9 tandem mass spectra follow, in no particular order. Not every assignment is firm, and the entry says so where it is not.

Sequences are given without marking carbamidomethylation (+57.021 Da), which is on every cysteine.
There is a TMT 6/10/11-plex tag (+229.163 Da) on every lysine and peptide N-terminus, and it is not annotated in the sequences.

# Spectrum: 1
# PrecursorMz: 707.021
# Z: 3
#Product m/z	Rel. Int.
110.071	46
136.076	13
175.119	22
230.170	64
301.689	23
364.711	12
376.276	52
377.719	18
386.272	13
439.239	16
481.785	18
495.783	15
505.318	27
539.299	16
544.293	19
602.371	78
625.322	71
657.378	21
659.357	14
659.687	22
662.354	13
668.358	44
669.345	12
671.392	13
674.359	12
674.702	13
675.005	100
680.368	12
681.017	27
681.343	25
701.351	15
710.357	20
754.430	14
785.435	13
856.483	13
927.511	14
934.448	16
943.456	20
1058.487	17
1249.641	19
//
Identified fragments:
y1: 376.276
y2: 505.318
y3: 602.371
y3++: 301.689
b1: 386.272
b6++: 439.239
b7++: 495.783
b8++: 539.299
b10: 1249.641
b10++: 625.322
y4-H3PO4: 671.392
b12-H3PO4++: 710.357
parent-H3PO4+++: 674.359
parent-NH3+++: 701.351
imm Y: 136.076
whole tag: 230.170
Peptide: RPYGSSLSGDTS(+79.97)PEK (confidence 98%)
Observed mass: 2118.041 Da

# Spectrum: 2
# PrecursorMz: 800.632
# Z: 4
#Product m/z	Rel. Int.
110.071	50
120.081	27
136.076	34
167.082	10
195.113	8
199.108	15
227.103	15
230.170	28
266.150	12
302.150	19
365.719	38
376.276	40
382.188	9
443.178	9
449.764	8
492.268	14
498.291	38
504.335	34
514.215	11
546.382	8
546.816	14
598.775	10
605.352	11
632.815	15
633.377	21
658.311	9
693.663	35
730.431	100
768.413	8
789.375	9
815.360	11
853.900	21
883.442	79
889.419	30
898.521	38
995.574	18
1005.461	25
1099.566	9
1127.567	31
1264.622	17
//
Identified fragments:
y1: 376.276
y2: 504.335
y3: 633.377
y4: 730.431
y4++: 365.719
y6: 898.521
y6++: 449.764
y7: 995.574
y7++: 498.291
y8++: 546.816
b2: 492.268
b3: 605.352
b4: 768.413
b5: 883.442
b7: 1127.567
b8: 1264.622
b8++: 632.815
b11++: 789.375
b12++: 853.900
b13++: 889.419
b15-H3PO4++: 1005.461
a7: 1099.566
int. PP: 195.113
int. PT: 199.108
int. PE: 227.103
int. PPA: 266.150
int. PFH: 382.188
int. PTDE: 443.178
int. PTDEA: 514.215
imm H: 110.071
imm F: 120.081
imm Y: 136.076
whole tag: 230.170
Peptide: FDIYDPFHPTDEAYS(+79.97)PPPAPEQK (confidence 95%)
Observed mass: 3198.499 Da

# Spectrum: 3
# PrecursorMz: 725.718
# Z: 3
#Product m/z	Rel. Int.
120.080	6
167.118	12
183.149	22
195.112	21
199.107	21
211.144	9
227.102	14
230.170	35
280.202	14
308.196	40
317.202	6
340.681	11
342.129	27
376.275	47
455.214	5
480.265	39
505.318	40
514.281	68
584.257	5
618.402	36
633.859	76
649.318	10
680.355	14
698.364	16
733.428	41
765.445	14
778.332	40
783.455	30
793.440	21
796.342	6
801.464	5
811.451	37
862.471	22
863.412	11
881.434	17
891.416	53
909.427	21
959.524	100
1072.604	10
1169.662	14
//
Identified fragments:
y1: 376.275
y2: 505.318
y3: 618.402
y4: 733.428
y5: 862.471
y6: 959.524
y6++: 480.265
y7: 1072.604
y8: 1169.662
y9++: 633.859
b1: 317.202
b5: 796.342
b6: 909.427
b3-H3PO4: 514.281
b5-H3PO4: 698.364
b5-H2O: 778.332
b6-H3PO4: 811.451
b6-H2O: 891.416
a3: 584.257
a6: 881.434
int. PP-CO: 167.118
int. LP-CO: 183.149
int. PP: 195.112
int. PE-CO: 199.107
int. LP: 211.144
int. PE: 227.102
int. LPP: 308.196
int. PED: 342.129
int. LPED: 455.214
int. PPLPED: 649.318
whole tag: 230.170
Peptide: SQS(+79.97)PSLPPLPEDLEK (confidence 99%)
Observed mass: 2174.132 Da

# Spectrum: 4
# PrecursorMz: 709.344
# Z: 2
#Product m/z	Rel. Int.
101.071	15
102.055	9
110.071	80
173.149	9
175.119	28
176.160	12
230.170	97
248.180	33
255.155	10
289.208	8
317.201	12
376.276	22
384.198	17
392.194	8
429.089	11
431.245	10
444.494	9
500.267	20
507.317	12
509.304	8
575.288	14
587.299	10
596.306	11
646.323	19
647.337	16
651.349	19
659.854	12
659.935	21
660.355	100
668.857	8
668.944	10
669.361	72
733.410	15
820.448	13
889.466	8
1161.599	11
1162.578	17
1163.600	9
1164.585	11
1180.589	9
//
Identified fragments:
y1: 376.276
y2: 507.317
y4: 733.410
y5: 820.448
b1: 317.201
b2: 431.245
y6-H3PO4: 889.466
b3-H3PO4: 500.267
b4-H3PO4: 587.299
a1: 289.208
parent-H3PO4++: 660.355
imm E: 102.055
whole tag: 230.170
Peptide: SNS(+79.97)SPEMK (confidence 95%); else SNSS(+79.97)PEMK (confidence 5%)
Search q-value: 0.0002
Observed mass: 1416.673 Da

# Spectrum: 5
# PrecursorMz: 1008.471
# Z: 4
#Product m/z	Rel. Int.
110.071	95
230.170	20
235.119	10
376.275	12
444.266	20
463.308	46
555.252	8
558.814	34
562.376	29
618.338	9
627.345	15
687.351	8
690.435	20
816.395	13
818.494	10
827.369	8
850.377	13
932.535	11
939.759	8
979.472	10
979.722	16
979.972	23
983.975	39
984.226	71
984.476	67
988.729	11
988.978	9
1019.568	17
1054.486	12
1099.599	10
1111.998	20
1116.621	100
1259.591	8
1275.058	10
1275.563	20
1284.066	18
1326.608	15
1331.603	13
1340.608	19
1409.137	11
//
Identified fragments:
y1: 376.275
y2: 463.308
y3: 562.376
y4: 690.435
y5: 818.494
y6: 932.535
y7: 1019.568
y8: 1116.621
y8++: 558.814
y9++: 627.345
b2: 444.266
b4: 687.351
b5: 816.395
b11: 1331.603
y8-NH3: 1099.599
y9-H2O++: 618.338
b18-H3PO4++: 1054.486
b19-H3PO4++: 1111.998
b22-H3PO4++: 1284.066
b23-H3PO4++: 1340.608
b24-H3PO4++: 1409.137
parent-H3PO4++++: 983.975
int. HP: 235.119
int. PSNQQ: 555.252
imm H: 110.071
whole tag: 230.170
parent-H3PO4++++ isotope: 984.226
parent-H3PO4++++ 2nd isotope: 984.476
Peptide: VDNEEWTGGGGHS(+79.97)REAVDDQESLHPSNQQVSK (confidence 90%); else VDNEEWT(+79.97)GGGGHSREAVDDQESLHPSNQQVSK (confidence 5%)
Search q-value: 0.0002
Observed mass: 4029.855 Da

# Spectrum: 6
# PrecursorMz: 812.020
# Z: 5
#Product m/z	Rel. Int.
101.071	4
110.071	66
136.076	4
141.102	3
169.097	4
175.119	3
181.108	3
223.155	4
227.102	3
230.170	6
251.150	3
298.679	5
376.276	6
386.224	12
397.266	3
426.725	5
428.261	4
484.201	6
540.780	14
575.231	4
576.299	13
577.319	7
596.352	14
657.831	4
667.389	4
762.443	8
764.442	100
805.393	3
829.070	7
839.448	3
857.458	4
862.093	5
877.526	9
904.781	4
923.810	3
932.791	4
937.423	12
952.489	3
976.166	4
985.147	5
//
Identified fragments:
y1: 175.119
y4: 428.261
y6: 596.352
y6++: 298.679
y7: 667.389
y8: 764.442
y9: 877.526
b2: 484.201
b6: 937.423
b16+++: 805.393
b17+++: 829.070
b18+++: 862.093
b19+++: 904.781
b2-H3PO4: 386.224
b6-H3PO4: 839.448
int. PA-CO: 141.102
int. PA: 169.097
int. HL-CO: 223.155
int. HL: 251.150
imm Q: 101.071
imm H: 110.071
whole tag: 230.170
Peptide: SS(+79.97)PQLDPLRKS(+79.97)PTMEQAVQTASAHLPAPAPVGR (confidence 35%); else SS(+79.97)PQLDPLRKSPTMEQAVQTAS(+79.97)AHLPAPAPVGR (confidence 20%); else S(+79.97)SPQLDPLRKS(+79.97)PTMEQAVQTASAHLPAPAPVGR (confidence 10%); else SS(+79.97)PQLDPLRKSPTMEQAVQT(+79.97)ASAHLPAPAPVGR (confidence 5%); else something else (confidence 30%)
Observed mass: 4055.064 Da

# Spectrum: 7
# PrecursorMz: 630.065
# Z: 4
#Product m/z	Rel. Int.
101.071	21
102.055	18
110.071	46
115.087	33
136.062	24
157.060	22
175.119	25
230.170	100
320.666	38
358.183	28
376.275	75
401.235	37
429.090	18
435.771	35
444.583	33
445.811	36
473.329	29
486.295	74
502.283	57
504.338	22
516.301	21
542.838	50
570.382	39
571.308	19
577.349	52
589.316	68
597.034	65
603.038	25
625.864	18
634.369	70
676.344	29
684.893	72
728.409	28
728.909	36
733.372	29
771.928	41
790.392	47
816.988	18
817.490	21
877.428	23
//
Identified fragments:
y1: 376.275
y2: 473.329
y3: 570.382
y6++: 435.771
y7++: 486.295
y8++: 542.838
b3: 401.235
b4: 502.283
b5: 589.316
b6: 676.344
b7: 733.372
b8: 790.392
b9: 877.428
y9-H3PO4++: 577.349
y10-H3PO4++: 634.369
y11-H3PO4++: 684.893
y12-H3PO4++: 728.409
y13-H3PO4++: 771.928
b5-H2O: 571.308
whole tag: 230.170
y12-H3PO4++ isotope: 728.909
Peptide: GGGTSSGGSSSTNS(+79.97)LTGSRPPK (confidence 95%)
Observed mass: 2516.231 Da

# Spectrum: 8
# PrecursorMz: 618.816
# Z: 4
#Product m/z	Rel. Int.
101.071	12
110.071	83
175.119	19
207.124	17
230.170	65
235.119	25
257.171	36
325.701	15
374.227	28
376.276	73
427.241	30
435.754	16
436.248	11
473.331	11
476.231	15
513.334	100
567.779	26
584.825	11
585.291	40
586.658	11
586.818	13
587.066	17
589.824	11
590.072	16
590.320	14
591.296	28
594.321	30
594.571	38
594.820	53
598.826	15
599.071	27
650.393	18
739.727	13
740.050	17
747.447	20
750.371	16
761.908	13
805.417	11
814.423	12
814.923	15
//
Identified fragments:
y1: 376.276
y2: 513.334
y2++: 257.171
y3: 650.393
y3++: 325.701
y4: 747.447
y4++: 374.227
b6++: 476.231
b6-H3PO4++: 427.241
b8-NH3++: 567.779
b14-H3PO4++: 814.423
parent-H3PO4++++: 594.321
int. PH-CO: 207.124
int. PH: 235.119
imm Q: 101.071
imm H: 110.071
whole tag: 230.170
parent-H3PO4++++ isotope: 594.571
parent-H3PO4++++ 2nd isotope: 594.820
b14-H3PO4++ isotope: 814.923
Peptide: VRPSS(+79.97)DLSNSTGQSPHHK (confidence 45%); else VRPS(+79.97)SDLSNSTGQSPHHK (confidence 35%); else VRPSSDLSNSTGQS(+79.97)PHHK (confidence 5%); else something else (confidence 15%)
Observed mass: 2471.235 Da

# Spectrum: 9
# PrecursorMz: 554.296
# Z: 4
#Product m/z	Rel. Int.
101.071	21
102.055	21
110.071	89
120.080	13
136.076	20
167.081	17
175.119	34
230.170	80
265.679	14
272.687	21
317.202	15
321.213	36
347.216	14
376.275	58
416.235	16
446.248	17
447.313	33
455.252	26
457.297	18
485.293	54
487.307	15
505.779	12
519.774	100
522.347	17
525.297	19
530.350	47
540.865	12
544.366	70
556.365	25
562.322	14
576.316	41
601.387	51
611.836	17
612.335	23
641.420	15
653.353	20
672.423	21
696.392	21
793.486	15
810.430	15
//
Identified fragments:
y1: 376.275
y2: 447.313
y3: 544.366
y3++: 272.687
y4: 641.420
y4++: 321.213
b1: 317.202
b3: 485.293
b5: 696.392
b6: 810.430
a3: 457.297
whole tag: 230.170
Peptide: SPAPNNPTLS(+79.97)PSTPPAK (confidence 50%); else SPAPNNPTLSPST(+79.97)PPAK (confidence 25%); else SPAPNNPTLSPS(+79.97)TPPAK (confidence 15%); else SPAPNNPT(+79.97)LSPSTPPAK (confidence 10%)
Observed mass: 2213.155 Da

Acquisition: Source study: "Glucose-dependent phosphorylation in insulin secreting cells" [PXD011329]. The sample was taken from Rattus norvegicus. For digestion, trypsin was used. Measurements were performed with LTQ Orbitrap Elite as the instrument.